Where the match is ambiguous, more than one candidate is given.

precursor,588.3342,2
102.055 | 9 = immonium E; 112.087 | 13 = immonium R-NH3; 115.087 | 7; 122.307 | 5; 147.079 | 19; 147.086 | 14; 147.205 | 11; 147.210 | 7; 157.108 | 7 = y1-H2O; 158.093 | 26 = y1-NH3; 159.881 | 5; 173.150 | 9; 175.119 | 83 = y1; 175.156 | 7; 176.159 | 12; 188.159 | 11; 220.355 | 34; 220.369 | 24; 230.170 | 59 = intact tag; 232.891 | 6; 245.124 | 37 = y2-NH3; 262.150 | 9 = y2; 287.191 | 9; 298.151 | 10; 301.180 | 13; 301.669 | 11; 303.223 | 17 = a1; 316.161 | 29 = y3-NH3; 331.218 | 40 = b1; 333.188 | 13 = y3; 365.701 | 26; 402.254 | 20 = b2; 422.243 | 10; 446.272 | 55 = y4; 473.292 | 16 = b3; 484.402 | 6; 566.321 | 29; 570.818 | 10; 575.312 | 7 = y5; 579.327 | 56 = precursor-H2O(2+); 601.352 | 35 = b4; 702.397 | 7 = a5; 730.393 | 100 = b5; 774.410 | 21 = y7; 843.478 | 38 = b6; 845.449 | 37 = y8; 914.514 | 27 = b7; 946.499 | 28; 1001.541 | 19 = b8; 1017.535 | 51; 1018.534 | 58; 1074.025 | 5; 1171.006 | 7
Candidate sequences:
  [TMT6plex]-TAAQELASR 0.99
Mods: a TMT 6/10/11-plex tag on the N-terminus
Formula: C46[13C]4H87N14[15N]O17
Mass error: +2.5 ppm
Share of listed intensity explained: 64%
Cleavages seen: 8 of 8
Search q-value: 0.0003
Measured neutral mass: 1174.654 Da

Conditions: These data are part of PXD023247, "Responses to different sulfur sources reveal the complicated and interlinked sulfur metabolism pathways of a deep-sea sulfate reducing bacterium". This one is from Oceanidesulfovibrio marinus. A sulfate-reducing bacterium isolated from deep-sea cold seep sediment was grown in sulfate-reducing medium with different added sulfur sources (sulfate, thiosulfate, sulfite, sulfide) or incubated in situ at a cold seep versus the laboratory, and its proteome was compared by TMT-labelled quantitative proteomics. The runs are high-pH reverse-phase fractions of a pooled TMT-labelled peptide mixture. Sample conditions: run type: fraction series; strain: CS1; material: cells. Digest: trypsin. Mass spectrometer: Q Exactive Plus. Fragmentation method: HCD.